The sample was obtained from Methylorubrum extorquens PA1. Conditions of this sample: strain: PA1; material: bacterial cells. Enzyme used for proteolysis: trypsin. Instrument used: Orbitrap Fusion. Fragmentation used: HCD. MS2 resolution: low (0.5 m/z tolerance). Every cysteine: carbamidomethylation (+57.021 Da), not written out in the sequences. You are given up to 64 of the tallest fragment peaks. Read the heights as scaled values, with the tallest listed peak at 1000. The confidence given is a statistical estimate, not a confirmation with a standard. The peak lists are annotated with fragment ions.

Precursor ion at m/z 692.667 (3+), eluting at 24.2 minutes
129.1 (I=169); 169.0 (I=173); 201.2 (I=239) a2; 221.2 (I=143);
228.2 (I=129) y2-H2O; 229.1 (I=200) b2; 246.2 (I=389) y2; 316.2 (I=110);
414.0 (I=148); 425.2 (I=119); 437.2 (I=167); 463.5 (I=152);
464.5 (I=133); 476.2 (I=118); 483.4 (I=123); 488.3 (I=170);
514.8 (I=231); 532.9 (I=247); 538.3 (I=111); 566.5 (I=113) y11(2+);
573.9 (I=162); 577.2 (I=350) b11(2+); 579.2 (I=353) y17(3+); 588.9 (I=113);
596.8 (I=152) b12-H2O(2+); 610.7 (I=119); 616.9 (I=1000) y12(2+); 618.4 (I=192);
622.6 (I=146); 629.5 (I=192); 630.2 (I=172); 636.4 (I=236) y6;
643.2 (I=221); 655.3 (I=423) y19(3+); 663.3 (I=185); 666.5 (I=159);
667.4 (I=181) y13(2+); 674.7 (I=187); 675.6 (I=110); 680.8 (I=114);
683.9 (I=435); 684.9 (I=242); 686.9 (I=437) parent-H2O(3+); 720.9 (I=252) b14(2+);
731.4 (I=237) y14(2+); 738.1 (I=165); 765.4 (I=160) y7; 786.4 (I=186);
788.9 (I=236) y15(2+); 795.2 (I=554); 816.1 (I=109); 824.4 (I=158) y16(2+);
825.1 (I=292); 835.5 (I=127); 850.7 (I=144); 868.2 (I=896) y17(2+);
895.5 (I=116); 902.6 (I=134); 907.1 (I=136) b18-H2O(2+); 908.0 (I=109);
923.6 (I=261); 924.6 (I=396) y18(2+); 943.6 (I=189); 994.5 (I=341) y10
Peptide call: LDLSADKTTHAGTESSSEAR, probability 99%
Chemical formula: C83H138N26O36
Calculated mass: 2074.9767 Da
Intensity explained: 49%
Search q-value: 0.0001
From protein: GTP 3',8-cyclase (moaA, A0A2N9AQZ0)
Organism: Methylorubrum extorquens
Neutral mass: 2074.979 Da
Residues whose order the peaks leave open: G12-T13, S15-E18, A19-R20